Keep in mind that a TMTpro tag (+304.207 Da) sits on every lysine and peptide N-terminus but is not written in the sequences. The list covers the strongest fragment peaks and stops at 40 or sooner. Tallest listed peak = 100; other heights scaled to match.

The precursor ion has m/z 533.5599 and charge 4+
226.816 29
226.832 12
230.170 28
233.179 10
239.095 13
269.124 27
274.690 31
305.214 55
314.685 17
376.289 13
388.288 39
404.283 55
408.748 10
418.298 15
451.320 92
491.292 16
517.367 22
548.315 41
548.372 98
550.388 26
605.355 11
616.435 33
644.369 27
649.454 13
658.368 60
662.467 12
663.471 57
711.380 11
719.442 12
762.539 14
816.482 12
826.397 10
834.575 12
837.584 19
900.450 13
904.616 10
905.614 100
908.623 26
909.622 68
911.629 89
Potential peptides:
- WGYDGKPGNPK (confidence 99%)
Modified residues: only the fixed ones; Molecular formula: C80[13C]21H154N18[15N]6O25; Theoretical neutral mass: 2130.2044 Da; Intensity explained: 39%; From protein: Putative outer membrane protein (Bd3059, Q6MIT9); Protein's organism: Bdellovibrio bacteriovorus; Measured neutral mass: 2130.210 Da
Annotation: {"548.372": "y2", "451.320": "y1", "658.368": "b6^2+", "305.214": "whole tag", "548.315": "b2", "274.690": "y2^2+", "269.124": "int PGN", "491.292": "b1", "719.442": "y4", "816.482": "y5", "605.355": "int DGK", "711.380": "b3", "826.397": "b4", "408.748": "y5^2+"}

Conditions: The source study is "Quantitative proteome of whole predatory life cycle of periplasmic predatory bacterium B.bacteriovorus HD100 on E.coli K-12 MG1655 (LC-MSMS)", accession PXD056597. Species of origin: Bdellovibrio bacteriovorus HD100. Sample details: strain: HD100 and K-12 MG1655; material: cell pellet; genotype: wild type; medium: Ca/HEPES buffer. Digestion was done with trypsin. The mass spectrometer was Orbitrap Fusion Lumos.